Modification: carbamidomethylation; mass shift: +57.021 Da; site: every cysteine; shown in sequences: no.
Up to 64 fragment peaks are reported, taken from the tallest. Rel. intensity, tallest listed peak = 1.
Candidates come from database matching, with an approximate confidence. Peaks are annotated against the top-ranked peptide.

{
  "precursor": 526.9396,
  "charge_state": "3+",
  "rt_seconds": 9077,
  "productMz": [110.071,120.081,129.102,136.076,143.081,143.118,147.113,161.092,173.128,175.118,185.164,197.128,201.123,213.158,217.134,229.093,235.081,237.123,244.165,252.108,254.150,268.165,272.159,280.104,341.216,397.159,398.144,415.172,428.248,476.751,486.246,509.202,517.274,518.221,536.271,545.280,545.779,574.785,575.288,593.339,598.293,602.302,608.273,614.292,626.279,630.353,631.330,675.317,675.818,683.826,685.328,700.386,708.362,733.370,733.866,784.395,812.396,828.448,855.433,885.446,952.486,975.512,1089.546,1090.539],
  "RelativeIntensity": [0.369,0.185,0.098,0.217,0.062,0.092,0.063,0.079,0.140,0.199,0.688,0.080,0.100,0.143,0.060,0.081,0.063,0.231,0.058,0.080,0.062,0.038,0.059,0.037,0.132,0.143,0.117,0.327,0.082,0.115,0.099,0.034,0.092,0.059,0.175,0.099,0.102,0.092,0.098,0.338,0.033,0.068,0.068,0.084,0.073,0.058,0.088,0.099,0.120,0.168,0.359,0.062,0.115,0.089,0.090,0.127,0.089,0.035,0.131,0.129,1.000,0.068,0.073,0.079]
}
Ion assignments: y1+ +R (175.118), y5+ (593.339), y6+ +D (708.362), y7+ +F (855.433), y8+ +P (952.486), y8++ (476.751), y9+ +H (1089.546), y9++ (545.280), y10++ +N (602.302), y11++ +Y (683.826), y12++ +V (733.370), b2+ +LV (213.158), y9-H2O++ (536.271), y11-NH3++ (675.317), a2+ (185.164), internal NH (252.108), internal YNH (415.172), internal PFDGT (518.221), imm. H (110.071), imm. F (120.081), imm. Y (136.076), y9++ isotope (545.779), y11-NH3++ isotope (675.818), y12++ isotope (733.866)
What it could be:
1) LVYNHPFDGTFIR (confidence 99%)
Modified residues: none | Chemical formula: C75H107N19O19 | Calculated monoisotopic mass: 1577.7991 Da | Precursor mass error: -1.3 ppm | Explained intensity: 58% | Backbone bonds with an ion: 9 of 12 | Protein: DNA mismatch repair protein Msh6 (MSH6, P52701) | Order not fixed by the main ion series: G9-I12

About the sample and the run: Organism: Homo sapiens. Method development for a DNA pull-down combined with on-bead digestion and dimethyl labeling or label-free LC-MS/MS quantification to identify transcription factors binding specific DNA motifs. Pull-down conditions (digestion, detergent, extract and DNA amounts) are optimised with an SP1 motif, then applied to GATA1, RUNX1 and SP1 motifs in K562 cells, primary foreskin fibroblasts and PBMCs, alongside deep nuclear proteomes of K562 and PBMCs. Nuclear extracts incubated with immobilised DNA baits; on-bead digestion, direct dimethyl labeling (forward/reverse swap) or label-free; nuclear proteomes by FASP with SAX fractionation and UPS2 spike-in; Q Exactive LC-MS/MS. The sample: strain: K562; treatment: none (nuclear proteome); extract: nuclear extract, FASP digest; method: label-free, SAX fractionation; fraction: SAX pH 8. Frag. method: HCD.